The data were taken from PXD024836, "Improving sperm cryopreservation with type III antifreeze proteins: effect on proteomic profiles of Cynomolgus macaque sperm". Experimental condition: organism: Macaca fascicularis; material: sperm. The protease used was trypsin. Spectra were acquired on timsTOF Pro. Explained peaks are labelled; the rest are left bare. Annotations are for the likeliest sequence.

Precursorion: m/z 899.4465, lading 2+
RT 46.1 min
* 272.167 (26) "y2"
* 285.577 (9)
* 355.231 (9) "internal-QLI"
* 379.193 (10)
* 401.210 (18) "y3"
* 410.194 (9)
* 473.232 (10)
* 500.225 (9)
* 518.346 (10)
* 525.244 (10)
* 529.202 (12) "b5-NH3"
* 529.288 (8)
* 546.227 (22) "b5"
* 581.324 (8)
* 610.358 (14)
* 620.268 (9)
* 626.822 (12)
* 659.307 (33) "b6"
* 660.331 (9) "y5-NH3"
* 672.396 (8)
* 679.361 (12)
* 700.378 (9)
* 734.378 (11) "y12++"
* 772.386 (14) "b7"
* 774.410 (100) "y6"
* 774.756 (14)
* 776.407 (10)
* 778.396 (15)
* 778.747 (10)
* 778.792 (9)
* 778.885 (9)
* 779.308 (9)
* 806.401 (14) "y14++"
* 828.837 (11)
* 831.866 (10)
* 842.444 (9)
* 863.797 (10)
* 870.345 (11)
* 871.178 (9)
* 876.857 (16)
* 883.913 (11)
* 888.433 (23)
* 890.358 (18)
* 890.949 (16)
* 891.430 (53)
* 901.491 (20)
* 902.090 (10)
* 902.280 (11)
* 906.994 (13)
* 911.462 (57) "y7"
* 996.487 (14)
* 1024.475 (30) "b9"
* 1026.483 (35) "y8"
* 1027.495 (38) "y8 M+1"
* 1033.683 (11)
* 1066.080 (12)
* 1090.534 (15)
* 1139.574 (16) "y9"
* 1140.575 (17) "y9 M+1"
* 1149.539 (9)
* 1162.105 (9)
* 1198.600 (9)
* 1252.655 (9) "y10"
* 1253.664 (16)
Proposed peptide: WGSSQLIDHPYLEPR
Probability: 99%
Close rivals: nothing close
PTMs: none
Theoretical neutral mass: 1796.8846 Da
Precursor error: -3.4 ppm
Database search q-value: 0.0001
Precursor neutral mass: 1796.878 Da
Peptide ends: one end was not made by the enzyme
Order not fixed by the main ion series: G2-S3, S4-Q5, P10-L12, P14-R15